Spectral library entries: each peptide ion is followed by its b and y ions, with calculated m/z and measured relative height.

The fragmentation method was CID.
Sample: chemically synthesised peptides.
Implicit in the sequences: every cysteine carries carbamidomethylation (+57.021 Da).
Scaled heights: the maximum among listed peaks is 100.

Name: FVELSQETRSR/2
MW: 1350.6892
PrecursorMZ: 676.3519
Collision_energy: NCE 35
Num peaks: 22
247.14 20 b2
262.15 7 y2
376.19 22 b3
388.70 2 y6^2
418.25 3 y3
432.22 10 y7^2
489.27 100 b4
519.30 28 y4
553.28 23 y9^2
576.30 4 b5
589.30 2 b10^2
602.82 11 y10^2
648.34 7 y5
704.36 2 b6
776.40 5 y6
833.40 5 b7
863.43 14 y7
934.45 3 b8
976.52 5 y8
1090.55 13 b9
1105.56 4 y9
1177.58 12 b10

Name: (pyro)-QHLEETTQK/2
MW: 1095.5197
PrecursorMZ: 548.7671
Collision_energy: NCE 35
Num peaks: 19
239.14 2 y4^2
246.12 1 b4^2
249.10 95 b2
275.17 4 y2
362.18 63 b3
376.22 18 y3
411.69 1 b7^2
424.72 2 y7^2
475.71 2 b8^2
477.27 55 y4
491.22 58 b4
493.25 3 y8^2
606.31 69 y5
620.27 45 b5
721.32 9 b6
735.35 100 y6
822.36 3 b7
848.44 74 y7
950.42 14 b8

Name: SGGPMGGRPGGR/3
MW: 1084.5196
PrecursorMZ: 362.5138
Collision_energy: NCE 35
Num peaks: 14
145.06 17 b2
193.61 2 y4^2
202.08 9 b3
299.14 1 b4
300.17 9 y6^2
328.68 34 y7^2
350.66 25 b8^2
386.21 6 y4
394.20 20 y8^2
430.18 21 b5
442.73 65 y9^2
471.24 100 y10^2
487.20 5 b6
499.75 55 y11^2

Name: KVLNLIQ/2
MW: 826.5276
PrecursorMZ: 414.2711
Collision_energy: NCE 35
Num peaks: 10
147.08 33 y1
228.17 2 b2
260.16 12 y2
341.25 17 b3
373.24 7 y3
455.30 6 b4
487.29 11 y4
568.38 15 b5
600.37 4 y5
681.47 100 b6

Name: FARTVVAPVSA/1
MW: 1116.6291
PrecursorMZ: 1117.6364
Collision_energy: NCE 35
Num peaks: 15
373.21 9 y4
375.21 7 b3
444.25 9 y5
476.26 10 b4
543.31 5 y6
575.33 12 b5
642.38 6 y7
674.40 31 b6
743.43 1 y8
745.44 60 b7
842.49 8 b8
899.53 46 y9
941.56 24 b9
970.57 21 y10
1028.59 100 b10

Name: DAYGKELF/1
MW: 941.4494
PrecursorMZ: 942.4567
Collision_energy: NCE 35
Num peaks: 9
350.13 3 b3
407.16 7 b4
535.25 10 b5
536.31 5 y4
593.33 10 y5
664.29 40 b6
756.39 14 y6
777.38 100 b7
827.43 33 y7

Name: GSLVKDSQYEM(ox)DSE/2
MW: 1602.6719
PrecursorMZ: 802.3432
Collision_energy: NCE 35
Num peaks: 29
235.09 2 y2
258.14 5 b3
350.12 11 y3
357.21 16 b4
485.31 5 b5
497.15 25 y4
554.27 4 b10^2
600.34 19 b6
624.24 3 y10^2
626.20 30 y5
627.79 8 b11^2
673.77 14 y11^2
685.30 28 b12^2
687.37 21 b7
728.82 100 b13^2
730.32 19 y12^2
773.83 3 y13^2
789.26 45 y6
815.43 60 b8
917.32 17 y7
978.49 81 b9
1004.35 13 y8
1107.53 64 b10
1119.38 24 y9
1247.47 38 y10
1254.57 32 b11
1346.54 8 y11
1369.59 15 b12
1456.63 1 b13

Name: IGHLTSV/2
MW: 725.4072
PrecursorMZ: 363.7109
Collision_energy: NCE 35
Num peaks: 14
118.09 37 y1
171.11 5 b2
205.12 63 y2
261.66 3 b5^2
305.17 25 b6^2
306.17 28 y3
307.17 3 y6^2
308.17 19 b3
419.25 5 y4
421.26 31 b4
522.30 65 b5
556.31 2 y5
609.34 100 b6
613.33 19 y6

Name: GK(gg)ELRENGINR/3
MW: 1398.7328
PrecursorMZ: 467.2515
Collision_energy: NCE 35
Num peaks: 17
271.65 3 b4^2
289.16 3 y2
300.17 7 b2
349.70 4 b5^2
402.25 3 y3
414.22 4 b6^2
429.21 36 b3
429.73 31 y7^2
459.27 7 y4
486.27 26 y8^2
499.75 2 b8^2
542.29 18 b4
550.79 100 y9^2
556.30 4 b9^2
573.31 3 y5
671.86 2 y10^2
702.35 3 y6